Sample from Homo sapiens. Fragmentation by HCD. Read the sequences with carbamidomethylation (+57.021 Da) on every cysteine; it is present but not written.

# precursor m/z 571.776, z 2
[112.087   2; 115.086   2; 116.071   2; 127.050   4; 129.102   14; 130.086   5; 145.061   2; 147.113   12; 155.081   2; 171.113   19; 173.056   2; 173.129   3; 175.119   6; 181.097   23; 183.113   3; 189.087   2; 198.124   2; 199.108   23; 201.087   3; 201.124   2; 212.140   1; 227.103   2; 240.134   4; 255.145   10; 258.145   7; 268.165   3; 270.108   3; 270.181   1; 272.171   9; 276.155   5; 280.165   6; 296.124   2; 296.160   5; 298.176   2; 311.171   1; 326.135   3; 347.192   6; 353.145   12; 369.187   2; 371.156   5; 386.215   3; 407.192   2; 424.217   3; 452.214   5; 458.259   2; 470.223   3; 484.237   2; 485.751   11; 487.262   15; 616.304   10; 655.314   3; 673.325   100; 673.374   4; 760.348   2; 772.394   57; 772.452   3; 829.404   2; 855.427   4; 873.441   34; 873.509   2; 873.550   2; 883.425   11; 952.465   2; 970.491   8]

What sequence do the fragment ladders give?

The precursor is at m/z 571.776, its charge is 2+, and its neutral mass is 1141.537 Da.

Beginning at water plus a proton (19.018), read the y ions from the C-terminus:
y1 175.119: +156.101 = R
y2 272.171: +97.052 = P
y3 386.215: +114.044 = N
y4 487.262: +101.047 = T
y5 616.304: +129.042 = E
y6 673.325: +57.021 = G
y7 772.394: +99.069 = V
y8 873.441: +101.047 = T
y9 970.491: +97.050 = P
Last y ion to whole peptide (MH+): 172.05 = a mass that would fit D + G

In the b series, reading runs from the N-terminus and begins at a proton (1.007):
b2 173.056: +172.049 = a mass that would fit D + G
b3 270.108: +97.052 = P
b4 371.156: +101.048 = T
b5 470.223: +99.067 = V

So far the sequence reads {172.049}PTVGETNPR, with masses in place of the unread parts.

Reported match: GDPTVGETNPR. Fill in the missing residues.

Gap 172.049 -> GD (172.048)
The whole peptide comes to 1141.536 Da, against 1141.537 measured.

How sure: secure, 99%
Interpreted peaks: 112.087 -> Imm-R-NH3, 145.061 -> a2, 171.113 -> internal PT-CO, 173.056 -> b2, 173.129 -> internal TV-CO, 175.119 -> y1, 181.097 -> internal PT-H2O, 183.113 -> internal TV-H2O, 199.108 -> internal PT, 201.124 -> internal TV, 240.134 -> internal TVG-H2O, 255.145 -> y2-NH3, 258.145 -> internal TVG, 270.108 -> b3, 272.171 -> y2, 280.165 -> internal PTV-H2O, 298.176 -> internal PTV, 353.145 -> b4-H2O, 369.187 -> y3-NH3, 371.156 -> b4, 386.215 -> y3, 452.214 -> b5-H2O, 470.223 -> b5, 484.237 -> internal PTVGE, 485.751 -> y9(2+), 487.262 -> y4, 616.304 -> y5, 655.314 -> y6-H2O, 673.325 -> y6, 772.394 -> y7, 855.427 -> y8-H2O, 873.441 -> y8, 970.491 -> y9